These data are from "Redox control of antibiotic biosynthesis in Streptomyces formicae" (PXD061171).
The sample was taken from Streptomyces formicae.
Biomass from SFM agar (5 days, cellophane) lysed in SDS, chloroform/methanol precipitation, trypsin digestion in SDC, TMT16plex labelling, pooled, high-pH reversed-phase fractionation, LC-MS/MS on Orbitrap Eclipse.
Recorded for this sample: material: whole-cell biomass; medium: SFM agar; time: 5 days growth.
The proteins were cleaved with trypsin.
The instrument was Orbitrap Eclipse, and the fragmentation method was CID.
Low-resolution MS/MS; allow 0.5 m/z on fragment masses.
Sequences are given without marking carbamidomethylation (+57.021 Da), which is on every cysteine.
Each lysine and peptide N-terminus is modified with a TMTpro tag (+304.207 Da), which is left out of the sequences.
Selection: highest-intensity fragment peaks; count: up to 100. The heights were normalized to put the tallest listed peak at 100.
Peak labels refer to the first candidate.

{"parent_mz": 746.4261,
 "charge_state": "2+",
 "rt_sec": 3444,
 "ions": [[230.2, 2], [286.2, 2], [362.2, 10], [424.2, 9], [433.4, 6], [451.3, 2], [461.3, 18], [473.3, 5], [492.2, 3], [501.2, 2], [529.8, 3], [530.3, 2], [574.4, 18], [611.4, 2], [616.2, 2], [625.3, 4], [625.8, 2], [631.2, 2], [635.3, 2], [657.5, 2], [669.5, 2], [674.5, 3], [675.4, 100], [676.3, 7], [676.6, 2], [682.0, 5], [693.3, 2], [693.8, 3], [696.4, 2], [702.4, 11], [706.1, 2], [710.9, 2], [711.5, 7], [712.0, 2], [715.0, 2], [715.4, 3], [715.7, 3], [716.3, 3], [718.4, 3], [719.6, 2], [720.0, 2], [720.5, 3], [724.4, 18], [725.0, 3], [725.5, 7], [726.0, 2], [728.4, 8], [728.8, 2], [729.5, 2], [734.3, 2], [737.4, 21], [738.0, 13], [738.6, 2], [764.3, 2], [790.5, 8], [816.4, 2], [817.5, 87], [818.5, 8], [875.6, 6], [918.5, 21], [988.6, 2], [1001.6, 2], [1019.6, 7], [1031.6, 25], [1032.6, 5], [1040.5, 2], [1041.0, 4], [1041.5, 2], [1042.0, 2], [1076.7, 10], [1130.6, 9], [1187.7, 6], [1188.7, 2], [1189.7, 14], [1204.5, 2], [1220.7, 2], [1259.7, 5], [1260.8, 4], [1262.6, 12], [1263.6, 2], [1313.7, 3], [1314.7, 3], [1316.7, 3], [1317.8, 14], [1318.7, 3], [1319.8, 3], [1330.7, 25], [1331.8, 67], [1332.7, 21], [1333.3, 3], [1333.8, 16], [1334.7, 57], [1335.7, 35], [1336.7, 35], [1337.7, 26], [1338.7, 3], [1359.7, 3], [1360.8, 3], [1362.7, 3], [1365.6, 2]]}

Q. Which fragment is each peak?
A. 473.3 y4, 675.4 y6 +TT, 790.5 y7 +D, 1031.6 y9 +LQ, 1130.6 y10 +V, 362.2 b1 +G, 461.3 b2 +V, 702.4 b4 +LQ, 817.5 b5 +D, 1019.6 b7 +TT, 1076.7 b8 +G, 1189.7 b9 +I, 1317.8 b10 +Q, 286.2 y2-NH3, 1001.6 b7-H2O, 433.4 a2, 674.5 a4, 574.4 b3 or y5, 918.5 y8 or b6, 737.4 precursor-H2O++, 676.3 y6 M+1, 818.5 b5 M+1, 1032.6 y9 M+1, 1318.7 b10 M+1

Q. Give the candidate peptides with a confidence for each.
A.
1) GVLQDTTGIQR (prob. 99%)

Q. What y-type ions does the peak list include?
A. y4, y6, y7, y9 and y10.

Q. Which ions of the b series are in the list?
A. b1, b2, b4, b5, b7, b8, b9 and b10.

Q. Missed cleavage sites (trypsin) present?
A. It has none.